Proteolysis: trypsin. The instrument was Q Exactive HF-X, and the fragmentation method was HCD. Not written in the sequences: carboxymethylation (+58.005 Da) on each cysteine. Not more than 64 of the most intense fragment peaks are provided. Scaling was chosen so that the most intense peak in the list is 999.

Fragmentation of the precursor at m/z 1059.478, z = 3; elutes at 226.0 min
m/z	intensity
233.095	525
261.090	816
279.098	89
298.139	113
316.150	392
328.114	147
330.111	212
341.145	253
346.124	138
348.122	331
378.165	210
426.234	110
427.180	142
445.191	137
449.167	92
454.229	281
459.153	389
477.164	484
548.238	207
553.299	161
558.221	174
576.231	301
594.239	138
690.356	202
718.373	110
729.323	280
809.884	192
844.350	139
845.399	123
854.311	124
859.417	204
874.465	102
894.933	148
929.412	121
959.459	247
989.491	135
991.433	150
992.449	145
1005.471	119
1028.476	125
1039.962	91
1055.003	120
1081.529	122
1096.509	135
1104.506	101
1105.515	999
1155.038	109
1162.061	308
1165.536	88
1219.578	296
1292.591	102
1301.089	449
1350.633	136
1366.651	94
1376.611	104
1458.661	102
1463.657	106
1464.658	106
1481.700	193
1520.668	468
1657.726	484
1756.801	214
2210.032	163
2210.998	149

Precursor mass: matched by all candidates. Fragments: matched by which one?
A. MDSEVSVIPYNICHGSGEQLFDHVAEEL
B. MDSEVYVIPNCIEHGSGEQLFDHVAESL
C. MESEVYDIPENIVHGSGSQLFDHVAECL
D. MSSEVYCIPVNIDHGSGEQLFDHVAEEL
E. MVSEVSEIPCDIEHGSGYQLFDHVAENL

C: MESEVYDIPENIVHGSGSQLFDHVAECL. The counts of b and y ions that match are 3 for A, 0 for B, 23 for C, 4 for D and 0 for E.

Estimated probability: 0.99
Assigned peaks: 233.10 = a2, 261.09 = b2, 279.10 = int(YD), 298.14 = int(SEV-18), 316.15 = int(SEV), 328.11 = int(ESE-18), 330.11 = b3-18, 341.15 = int(PEN), 346.12 = int(ESE), 348.12 = b3, 378.17 = int(VYD), 445.19 = int(ESEV), 449.17 = a4, 454.23 = int(IPEN), 459.15 = b4-18, 477.16 = b4, 548.24 = a5, 553.30 = int(PENIV), 558.22 = b5-18, 576.23 = b5, 690.36 = int(PENIVH), 729.32 = y6, 844.35 = y7, 854.31 = b7, 929.41 = b17^2+, 991.43 = y8, 992.45 = y18^2+, 1096.51 = y20-18^2+, 1104.51 = y9, 1105.52 = y20^2+, 1162.06 = y21^2+, 1219.58 = y22^2+, 1292.59 = y23-17^2+, 1301.09 = y23^2+, 1350.63 = y24^2+, 1376.61 = y12, 1458.66 = y26^2+, 1463.66 = y13, 1464.66 = y13 13C, 1520.67 = y14, 1657.73 = y15, 1756.80 = y16, 2210.03 = y20